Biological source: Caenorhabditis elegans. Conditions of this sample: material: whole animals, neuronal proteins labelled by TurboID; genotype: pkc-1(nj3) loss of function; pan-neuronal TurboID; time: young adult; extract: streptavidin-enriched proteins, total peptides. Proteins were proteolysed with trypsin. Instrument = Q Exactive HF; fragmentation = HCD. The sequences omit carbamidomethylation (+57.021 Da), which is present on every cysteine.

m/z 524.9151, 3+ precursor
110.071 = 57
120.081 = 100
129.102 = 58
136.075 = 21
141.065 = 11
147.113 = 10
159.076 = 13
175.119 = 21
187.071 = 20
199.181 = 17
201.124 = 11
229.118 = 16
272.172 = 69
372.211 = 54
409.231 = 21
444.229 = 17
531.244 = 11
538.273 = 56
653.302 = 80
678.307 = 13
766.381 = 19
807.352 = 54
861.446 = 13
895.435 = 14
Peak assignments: y1 (175.119), y2 (272.172), y3 (409.231), y4 (538.273), y5 (653.302), y6 (766.381), y7 (895.435), b5 (531.244), b6 (678.307), b7 (807.352), int. GE-CO (159.076), int. GE (187.071), int. ID-CO (201.124), int. ID (229.118), imm H (110.071), imm F (120.081)
Top hit: KGEESFEIDEHPR
Probability: 99%
PTMs: none; Molecular formula: C67H101N19O25; Theoretical neutral mass: 1571.7216 Da; Mass error: +1.2 ppm; Matched intensity: 74%; Backbone bonds with an ion: 8 of 12; Protein: 3-ketoacyl-CoA thiolase, mitochondrial (acaa-2, O45552); Species: Caenorhabditis elegans; Observed mass: 1571.723 Da; Order not shown by the fragments: K1-S5